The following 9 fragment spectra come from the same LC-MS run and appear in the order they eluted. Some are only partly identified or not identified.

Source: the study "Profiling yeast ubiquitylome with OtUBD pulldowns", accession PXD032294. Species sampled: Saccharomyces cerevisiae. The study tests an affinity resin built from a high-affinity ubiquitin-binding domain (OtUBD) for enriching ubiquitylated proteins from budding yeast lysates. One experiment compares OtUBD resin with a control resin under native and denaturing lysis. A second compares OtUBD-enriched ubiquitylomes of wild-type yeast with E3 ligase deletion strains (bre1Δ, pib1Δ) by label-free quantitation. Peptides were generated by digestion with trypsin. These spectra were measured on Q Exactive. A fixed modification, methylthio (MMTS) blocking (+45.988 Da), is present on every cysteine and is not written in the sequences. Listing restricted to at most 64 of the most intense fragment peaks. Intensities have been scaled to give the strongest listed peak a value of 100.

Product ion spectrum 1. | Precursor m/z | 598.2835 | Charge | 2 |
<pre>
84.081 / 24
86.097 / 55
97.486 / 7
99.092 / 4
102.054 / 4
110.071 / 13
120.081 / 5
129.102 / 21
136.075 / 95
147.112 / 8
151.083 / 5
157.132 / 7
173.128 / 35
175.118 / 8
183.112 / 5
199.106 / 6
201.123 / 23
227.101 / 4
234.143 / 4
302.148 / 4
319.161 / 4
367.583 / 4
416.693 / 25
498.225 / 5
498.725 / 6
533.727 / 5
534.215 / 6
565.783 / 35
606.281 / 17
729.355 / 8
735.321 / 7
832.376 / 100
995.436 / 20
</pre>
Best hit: SLYPENESTR
Estimated confidence: 99%
Precursor mass error: +0.6 ppm
Cleavages seen: 5 of 9
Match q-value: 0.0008
Precursor neutral mass: 1194.552 Da
What each peak is: 86.097 immonium L/I | 102.054 immonium E | 136.075 immonium Y | 173.128 a2 | 175.118 y1 | 183.112 b2-H2O | 199.106 internal PE-CO | 201.123 b2 | 227.101 internal PE | 416.693 y7^2 | 498.225 y8^2 | 498.725 y8^2 13C | 606.281 y5 | 735.321 y6 | 832.376 y7 | 995.436 y8

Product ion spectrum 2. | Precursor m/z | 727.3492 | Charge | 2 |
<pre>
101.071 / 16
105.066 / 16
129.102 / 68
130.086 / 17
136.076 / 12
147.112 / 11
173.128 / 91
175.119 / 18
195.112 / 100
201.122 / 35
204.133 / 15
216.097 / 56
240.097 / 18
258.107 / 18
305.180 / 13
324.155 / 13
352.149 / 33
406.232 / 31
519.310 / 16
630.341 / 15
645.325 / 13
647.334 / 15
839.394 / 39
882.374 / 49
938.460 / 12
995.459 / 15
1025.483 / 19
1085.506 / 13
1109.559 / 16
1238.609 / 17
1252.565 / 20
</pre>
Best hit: SQESM[Oxidation]ENILTTGK
Estimated confidence: 99%
Precursor mass error: +5.0 ppm
Cleavages seen: 7 of 12
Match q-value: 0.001
Precursor neutral mass: 1452.684 Da
What each peak is: 101.071 immonium Q | 129.102 y1-H2O | 130.086 y1-NH3 | 147.112 y1 | 204.133 y2 | 216.097 b2 | 305.180 y3 | 406.232 y4 | 519.310 y5 | 1085.506 b10-CH4SO | 1109.559 y10 | 1238.609 y11

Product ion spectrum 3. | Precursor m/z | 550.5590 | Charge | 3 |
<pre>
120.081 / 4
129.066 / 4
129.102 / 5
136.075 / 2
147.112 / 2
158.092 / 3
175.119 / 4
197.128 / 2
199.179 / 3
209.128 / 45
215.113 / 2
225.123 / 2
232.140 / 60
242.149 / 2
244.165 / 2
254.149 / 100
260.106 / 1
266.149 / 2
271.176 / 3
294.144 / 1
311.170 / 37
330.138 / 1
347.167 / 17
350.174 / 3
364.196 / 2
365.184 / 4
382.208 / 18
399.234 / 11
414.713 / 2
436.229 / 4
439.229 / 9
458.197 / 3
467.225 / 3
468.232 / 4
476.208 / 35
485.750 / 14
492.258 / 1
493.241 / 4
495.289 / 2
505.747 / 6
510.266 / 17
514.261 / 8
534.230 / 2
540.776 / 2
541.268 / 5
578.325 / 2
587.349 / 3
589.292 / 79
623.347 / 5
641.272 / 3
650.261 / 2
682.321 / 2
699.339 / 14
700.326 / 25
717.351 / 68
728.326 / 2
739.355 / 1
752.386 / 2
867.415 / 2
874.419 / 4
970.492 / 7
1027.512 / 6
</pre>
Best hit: NHIM[Oxidation]EPCIECQPK
Estimated confidence: 90%
Precursor mass error: +0.7 ppm
Cleavages seen: 4 of 12
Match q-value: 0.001
Precursor neutral mass: 1648.655 Da
What each peak is: 129.102 y1-H2O | 147.112 y1 | 244.165 y2 | 641.272 b5 | 650.261 y5

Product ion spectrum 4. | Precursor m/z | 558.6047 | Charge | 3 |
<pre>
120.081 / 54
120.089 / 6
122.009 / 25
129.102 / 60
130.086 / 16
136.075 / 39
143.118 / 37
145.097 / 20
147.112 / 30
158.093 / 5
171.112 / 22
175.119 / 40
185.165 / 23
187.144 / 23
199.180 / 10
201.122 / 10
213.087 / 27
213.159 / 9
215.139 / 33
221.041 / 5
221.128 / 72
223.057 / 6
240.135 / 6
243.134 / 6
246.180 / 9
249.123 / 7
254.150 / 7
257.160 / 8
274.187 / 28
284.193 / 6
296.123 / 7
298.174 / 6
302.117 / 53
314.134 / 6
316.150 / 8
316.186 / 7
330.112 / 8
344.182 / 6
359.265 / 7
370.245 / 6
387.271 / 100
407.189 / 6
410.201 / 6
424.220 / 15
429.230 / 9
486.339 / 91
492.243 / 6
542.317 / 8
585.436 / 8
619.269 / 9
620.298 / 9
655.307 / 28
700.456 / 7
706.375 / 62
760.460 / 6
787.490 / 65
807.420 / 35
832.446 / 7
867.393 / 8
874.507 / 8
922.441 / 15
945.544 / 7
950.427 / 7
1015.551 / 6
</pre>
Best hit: TFKDYPDTCAVIVR
Estimated confidence: 99%
Precursor mass error: -1.8 ppm
Cleavages seen: 10 of 13
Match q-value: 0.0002
Precursor neutral mass: 1672.792 Da
What each peak is: 120.081 immonium F | 136.075 immonium Y | 143.118 internal AV-CO | 158.093 y1-NH3 | 171.112 internal AV | 175.119 y1 | 185.165 internal VI-CO | 213.087 internal PD | 213.159 internal VI | 221.041 internal CA | 221.128 a2 | 249.123 b2 | 257.160 y2-NH3 | 274.187 y2 | 296.123 internal PDT-H2O | 314.134 internal PDT | 370.245 y3-NH3 | 387.271 y3 | 407.189 internal KDY | 486.339 y4 | 492.243 b4 | 655.307 b5 | 706.375 y6 | 807.420 y7 | 867.393 b7 | 922.441 y8 | 950.427 b8-H2O

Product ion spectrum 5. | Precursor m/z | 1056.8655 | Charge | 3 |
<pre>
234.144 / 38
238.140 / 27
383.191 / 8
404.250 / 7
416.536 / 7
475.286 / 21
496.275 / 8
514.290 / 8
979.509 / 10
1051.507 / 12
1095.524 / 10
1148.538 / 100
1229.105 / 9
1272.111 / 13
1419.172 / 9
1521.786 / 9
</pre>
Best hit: ELGTLLSHQGSITALQFSHPASSSEDAAVSK
Estimated confidence: 60%
Other contenders: another sequence or form, probability 40%
Precursor neutral mass: 3167.575 Da
What each peak is: 234.144 y2 | 383.191 b4-H2O | 404.250 y4 | 475.286 y5 | 496.275 b5-H2O | 514.290 b5 | 979.509 b9 | 1051.507 y11 | 1095.524 y22^2 | 1148.538 y12

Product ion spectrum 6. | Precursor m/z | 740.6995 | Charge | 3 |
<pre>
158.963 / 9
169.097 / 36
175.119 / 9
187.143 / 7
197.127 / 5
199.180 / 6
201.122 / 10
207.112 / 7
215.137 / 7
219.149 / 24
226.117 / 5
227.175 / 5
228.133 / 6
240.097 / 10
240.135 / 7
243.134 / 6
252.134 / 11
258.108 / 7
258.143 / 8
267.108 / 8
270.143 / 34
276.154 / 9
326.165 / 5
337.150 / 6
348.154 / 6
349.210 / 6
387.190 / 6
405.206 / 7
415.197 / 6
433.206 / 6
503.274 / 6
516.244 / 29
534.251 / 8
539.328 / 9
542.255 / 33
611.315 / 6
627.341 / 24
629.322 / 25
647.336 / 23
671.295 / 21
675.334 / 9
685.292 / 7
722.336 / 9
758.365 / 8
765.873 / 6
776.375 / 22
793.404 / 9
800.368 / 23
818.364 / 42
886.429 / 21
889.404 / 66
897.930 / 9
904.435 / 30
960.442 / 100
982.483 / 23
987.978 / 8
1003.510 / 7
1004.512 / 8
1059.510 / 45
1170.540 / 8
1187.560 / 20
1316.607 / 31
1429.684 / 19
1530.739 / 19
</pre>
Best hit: SGIPATYTLEQVAAFEHEEK
Estimated confidence: 99%
Precursor mass error: +0.9 ppm
Cleavages seen: 13 of 19
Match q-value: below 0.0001
Precursor neutral mass: 2219.077 Da
What each peak is: 169.097 internal PA | 187.143 internal TL-CO | 197.127 internal TL-H2O | 215.137 internal TL | 228.133 internal QV | 240.097 internal EQ-H2O | 240.135 b3-H2O | 243.134 internal LE | 252.134 internal PAT-H2O | 258.108 internal EQ | 258.143 b3 | 267.108 internal EH | 270.143 internal PAT | 276.154 y2 | 348.154 internal AFE | 387.190 y3-H2O | 433.206 internal PATY | 534.251 internal PATYT | 542.255 y4 | 647.336 internal PATYTL | 671.295 y5 | 765.873 y13^2 | 818.364 y6 | 889.404 y7 | 897.930 y15^2 | 960.442 y8 | 1059.510 y9 | 1170.540 y10-NH3 | 1187.560 y10 | 1316.607 y11 | 1429.684 y12 | 1530.739 y13

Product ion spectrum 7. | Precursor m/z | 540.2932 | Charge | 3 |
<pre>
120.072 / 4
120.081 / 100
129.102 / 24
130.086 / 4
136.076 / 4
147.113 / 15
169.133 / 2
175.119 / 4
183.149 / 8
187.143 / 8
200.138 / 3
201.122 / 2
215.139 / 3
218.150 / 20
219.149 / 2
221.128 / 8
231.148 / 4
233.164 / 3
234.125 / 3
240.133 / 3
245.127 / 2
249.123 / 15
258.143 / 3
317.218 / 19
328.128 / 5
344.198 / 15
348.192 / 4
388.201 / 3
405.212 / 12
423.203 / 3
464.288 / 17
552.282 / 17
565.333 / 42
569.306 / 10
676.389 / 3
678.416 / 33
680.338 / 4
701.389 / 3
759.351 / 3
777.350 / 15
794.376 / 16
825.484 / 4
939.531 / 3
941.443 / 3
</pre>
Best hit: KEFFQNFLTFVAK
Estimated confidence: 99%
Precursor mass error: +1.4 ppm
Cleavages seen: 11 of 12
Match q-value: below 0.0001
Precursor neutral mass: 1617.858 Da
What each peak is: 120.081 immonium F | 129.102 y1-H2O | 130.086 y1-NH3 | 147.113 y1 | 187.143 internal LT-CO | 200.138 y2-H2O | 201.122 y2-NH3 | 215.139 internal LT | 218.150 y2 | 221.128 internal TF-CO | 240.133 b2-H2O | 249.123 internal TF | 258.143 b2 | 317.218 y3 | 348.192 internal TFV | 405.212 b3 | 423.203 internal FFQ | 464.288 y4 | 552.282 b4 | 565.333 y5 | 678.416 y6 | 680.338 b5 | 777.350 b6-NH3 | 794.376 b6 | 825.484 y7 | 939.531 y8 | 941.443 b7

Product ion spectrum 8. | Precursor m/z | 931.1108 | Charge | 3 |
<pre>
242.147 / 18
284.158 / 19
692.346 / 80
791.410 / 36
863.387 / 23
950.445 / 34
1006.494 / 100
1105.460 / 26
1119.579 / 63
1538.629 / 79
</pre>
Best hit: FLNIDDEEELQYYLSQVTDDTLK
Estimated confidence: 60%
Other contenders: another sequence or form, probability 40%
Precursor neutral mass: 2790.311 Da
What each peak is: 242.147 internal LQ | 692.346 y6 | 791.410 y7 | 1006.494 y9 | 1105.460 b9 | 1119.579 y10

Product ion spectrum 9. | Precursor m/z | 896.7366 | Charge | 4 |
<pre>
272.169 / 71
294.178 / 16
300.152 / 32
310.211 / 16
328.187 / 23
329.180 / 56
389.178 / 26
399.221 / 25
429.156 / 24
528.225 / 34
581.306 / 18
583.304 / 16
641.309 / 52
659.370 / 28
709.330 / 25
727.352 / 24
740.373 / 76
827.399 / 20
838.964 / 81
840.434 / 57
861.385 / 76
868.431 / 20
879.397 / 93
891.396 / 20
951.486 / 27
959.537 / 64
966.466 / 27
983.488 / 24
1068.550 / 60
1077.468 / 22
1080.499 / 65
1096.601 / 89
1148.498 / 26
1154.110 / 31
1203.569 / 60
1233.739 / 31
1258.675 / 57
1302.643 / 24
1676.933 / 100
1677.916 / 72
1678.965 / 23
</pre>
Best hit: SIQPSDEVLVPITEASQLPQELIHGTNLQSVIK
Estimated confidence: 60%
Other contenders: another sequence or form, probability 40%
Precursor neutral mass: 3582.917 Da
What each peak is: 310.211 internal LVP | 329.180 b3 | 429.156 internal PSDE | 528.225 internal PSDEV | 641.309 internal PSDEVL | 838.964 y15^2 | 959.537 y9 | 1068.550 b10 | 1096.601 y10 | 1258.675 y23^2 | 1676.933 y15